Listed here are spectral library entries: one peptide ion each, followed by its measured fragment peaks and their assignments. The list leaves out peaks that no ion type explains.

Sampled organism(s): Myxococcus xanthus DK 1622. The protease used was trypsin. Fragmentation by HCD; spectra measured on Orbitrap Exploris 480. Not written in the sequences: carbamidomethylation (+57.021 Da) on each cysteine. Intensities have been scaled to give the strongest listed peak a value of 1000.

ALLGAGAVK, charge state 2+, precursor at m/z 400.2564
1. [257.125, 121] [internal GAGA]
2. [308.198, 76] [y7 2+]
3. [374.241, 66] [y4]
4. [445.281, 91] [y5]
5. [502.299, 777] [y6]
6. [554.337, 86] [b7]
7. [615.383, 1000] [y7]
Certainty: 98%

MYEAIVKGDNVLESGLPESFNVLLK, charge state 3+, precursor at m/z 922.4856
1. [267.117, 123] [a2]
2. [295.112, 79] [b2]
3. [424.154, 69] [b3]
4. [495.194, 89] [b4]
5. [523.798, 405] [y9 2+]
6. [561.271, 37] [b10 2+]
7. [608.279, 87] [b5]
8. [610.800, 95] [b11 2+]
9. [667.344, 64] [b12 2+]
10. [674.319, 58] [internal PESFNV]
11. [707.347, 76] [b6]
12. [733.462, 35] [y6]
13. [795.386, 47] [b15-NH3 2+]
14. [820.495, 107] [y7]
15. [949.535, 55] [y8]
16. [1028.579, 34] [y9-H2O]
17. [1046.589, 1000] [y9]
18. [1121.526, 56] [b10]
19. [1159.655, 46] [y10]
20. [1216.691, 95] [y11]
21. [1220.600, 167] [b11]
22. [1303.705, 101] [y12]
23. [1333.681, 59] [b12]
24. [1432.769, 54] [y13]
25. [1606.771, 66] [b15]
26. [1719.871, 75] [b16]
Certainty: 99%

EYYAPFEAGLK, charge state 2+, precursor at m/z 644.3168
1. [265.118, 488] [a2]
2. [275.103, 83] [b2-H2O]
3. [293.113, 249] [b2]
4. [299.137, 24] [internal YY-CO]
5. [317.218, 48] [y3]
6. [327.132, 20] [internal YY]
7. [374.170, 49] [internal PFE]
8. [381.213, 284] [y7 2+]
9. [388.256, 91] [y4]
10. [416.733, 35] [y8 2+]
11. [438.167, 247] [b3-H2O]
12. [445.209, 35] [internal APFE]
13. [456.175, 70] [b3]
14. [502.228, 29] [internal PFEAG]
15. [509.201, 16] [b4-H2O]
16. [517.299, 63] [y5]
17. [615.315, 56] [internal PFEAGL]
18. [664.367, 87] [y6]
19. [743.406, 23] [y7-H2O]
20. [761.420, 1000] [y7]
21. [832.456, 311] [y8]
22. [995.520, 320] [y9]
Certainty: 99%

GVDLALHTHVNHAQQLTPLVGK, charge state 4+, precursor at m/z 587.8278
1. [272.125, 282] [b3]
2. [300.155, 219] [internal DLA]
3. [303.204, 205] [y3]
4. [513.340, 343] [y5]
5. [593.991, 105] [y16 3+]
6. [594.327, 142] [y16 3+ isotope]
7. [655.365, 213] [y18 3+]
8. [693.061, 207] [y19 3+]
9. [731.403, 1000] [y20 3+]
10. [771.435, 111] [y14 2+]
11. [821.957, 150] [y15 2+]
12. [855.528, 119] [y8]
13. [890.483, 137] [y16 2+]
14. [983.583, 139] [y9]
Certainty: 99%